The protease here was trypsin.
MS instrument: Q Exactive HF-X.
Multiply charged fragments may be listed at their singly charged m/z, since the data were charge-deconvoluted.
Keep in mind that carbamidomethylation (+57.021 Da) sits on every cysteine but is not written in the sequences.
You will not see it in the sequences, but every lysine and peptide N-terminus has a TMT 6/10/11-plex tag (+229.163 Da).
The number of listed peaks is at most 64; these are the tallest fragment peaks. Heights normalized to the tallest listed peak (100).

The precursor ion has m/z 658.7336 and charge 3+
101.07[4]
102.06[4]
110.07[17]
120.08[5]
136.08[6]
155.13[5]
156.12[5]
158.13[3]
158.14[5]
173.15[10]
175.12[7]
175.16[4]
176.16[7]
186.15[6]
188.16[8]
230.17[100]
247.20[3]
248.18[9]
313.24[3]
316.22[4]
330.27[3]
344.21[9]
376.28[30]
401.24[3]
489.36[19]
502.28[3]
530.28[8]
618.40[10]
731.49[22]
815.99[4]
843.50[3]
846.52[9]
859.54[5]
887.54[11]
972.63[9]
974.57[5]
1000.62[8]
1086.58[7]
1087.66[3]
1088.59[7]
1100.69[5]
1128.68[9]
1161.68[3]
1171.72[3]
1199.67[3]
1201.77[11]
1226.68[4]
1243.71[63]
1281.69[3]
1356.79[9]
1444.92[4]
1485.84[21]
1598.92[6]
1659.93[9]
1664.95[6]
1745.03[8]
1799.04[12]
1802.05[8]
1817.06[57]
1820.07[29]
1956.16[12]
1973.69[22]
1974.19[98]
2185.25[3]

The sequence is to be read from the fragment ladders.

Converting the precursor at m/z 658.7336 (3+) to neutral mass gives 1973.179 Da.

Reading the y ions from the C-terminus, with water plus a proton (19.018) as the start:
y1 376.28: +357.26 = K(+229.16)
y2 489.36: +113.08 = L/I
y3 618.40: +129.04 = E
y4 731.49: +113.09 = L/I
y5 846.52: +115.03 = D
y6 974.57: +128.05 = Q
y7 1087.66: +113.09 = L/I
y8 1444.92: +357.26 = K(+229.16)
Step from the final y ion to the whole peptide (MH+): 529.27 = a gap that could be H + Y, or N + W, after taking off the terminal +229.16

b ladder from the N-terminus, baseline proton = 1.007:
b1 344.21: +343.20 = N with the terminal +229.16
b2 401.24: +57.03 = G
b3 530.28: +129.04 = E
b4 887.54: +357.26 = K(+229.16)
b5 1000.62: +113.08 = L/I
b6 1128.68: +128.06 = Q
b7 1243.71: +115.03 = D
b8 1356.79: +113.08 = L/I
b9 1485.84: +129.05 = E
b10 1598.92: +113.08 = L/I
Spacing between the final b ion and MH+ minus water: 357.26 = K(+229.16)

The match is the peptide NGEKLQDLELK. Its calculated mass is 1973.177 Da. The steps do not tell L from I, so the letters chosen there are not shown by the ladders.

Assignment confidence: 0.99
Peak assignments:
* 376.28 = y1
* 489.36 = y2
* 618.40 = y3
* 731.49 = y4
* 846.52 = y5
* 974.57 = y6
* 1087.66 = y7
* 1444.92 = y8
* 815.99 = y10²⁺
* 344.21 = b1
* 401.24 = b2
* 530.28 = b3
* 887.54 = b4
* 1000.62 = b5
* 1128.68 = b6
* 1243.71 = b7
* 1356.79 = b8
* 1485.84 = b9
* 1598.92 = b10
* 1226.68 = b7-NH3
* 316.22 = a1
* 502.28 = a3
* 859.54 = a4
* 972.63 = a5
* 1100.69 = a6
* 1974.19 = parent
* 101.07 = imm(Q)
* 102.06 = imm(E)
* 230.17 = whole tag